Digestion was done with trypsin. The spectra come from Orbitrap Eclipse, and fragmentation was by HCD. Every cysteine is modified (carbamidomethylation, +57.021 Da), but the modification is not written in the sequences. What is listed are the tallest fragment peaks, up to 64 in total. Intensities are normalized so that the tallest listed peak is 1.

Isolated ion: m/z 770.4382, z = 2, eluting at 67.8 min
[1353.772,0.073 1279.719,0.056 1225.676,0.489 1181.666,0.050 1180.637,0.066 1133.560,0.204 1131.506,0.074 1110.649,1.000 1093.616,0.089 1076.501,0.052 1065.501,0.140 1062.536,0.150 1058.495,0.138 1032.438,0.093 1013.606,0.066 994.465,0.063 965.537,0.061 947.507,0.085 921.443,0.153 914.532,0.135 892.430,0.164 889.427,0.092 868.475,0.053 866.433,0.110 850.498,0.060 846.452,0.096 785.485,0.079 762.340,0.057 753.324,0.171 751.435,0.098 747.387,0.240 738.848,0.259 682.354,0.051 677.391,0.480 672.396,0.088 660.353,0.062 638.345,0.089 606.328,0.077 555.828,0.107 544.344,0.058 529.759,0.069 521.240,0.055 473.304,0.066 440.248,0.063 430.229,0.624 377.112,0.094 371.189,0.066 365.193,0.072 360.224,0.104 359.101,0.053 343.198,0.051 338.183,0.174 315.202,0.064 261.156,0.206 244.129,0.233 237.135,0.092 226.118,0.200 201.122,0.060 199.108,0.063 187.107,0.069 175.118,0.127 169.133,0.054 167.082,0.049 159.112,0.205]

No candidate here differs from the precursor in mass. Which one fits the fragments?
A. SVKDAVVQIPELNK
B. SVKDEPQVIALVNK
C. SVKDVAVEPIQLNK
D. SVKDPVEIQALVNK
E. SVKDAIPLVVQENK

The answer is D.

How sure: high
Peak identities: 159.112 is a2, 187.107 is b2, 244.129 is y2-NH3, 261.156 is y2, 315.202 is b3, 343.198 is y3-NH3, 360.224 is y3, 371.189 is EIQ internal, 430.229 is b4, 440.248 is VKDP internal, 473.304 is y4, 544.344 is y5, 555.828 is y10²⁺, 638.345 is PVEIQA internal, 672.396 is y6, 677.391 is y12²⁺, 785.485 is y7, 868.475 is b8, 914.532 is y8, 1013.606 is y9, 1093.616 is y10-NH3, 1110.649 is y10, 1225.676 is y11, 1279.719 is b12, 1353.772 is y12
Probable co-eluting peptide: VHQLQGNDPSVADTVSAEEALK [z=3] - 237.135 is b2, 365.193 is b3, 660.353 is y6, 747.387 is y7, 846.452 is y8, 892.430 is b8, 947.507 is y9, 1062.536 is y10, 1133.560 is y11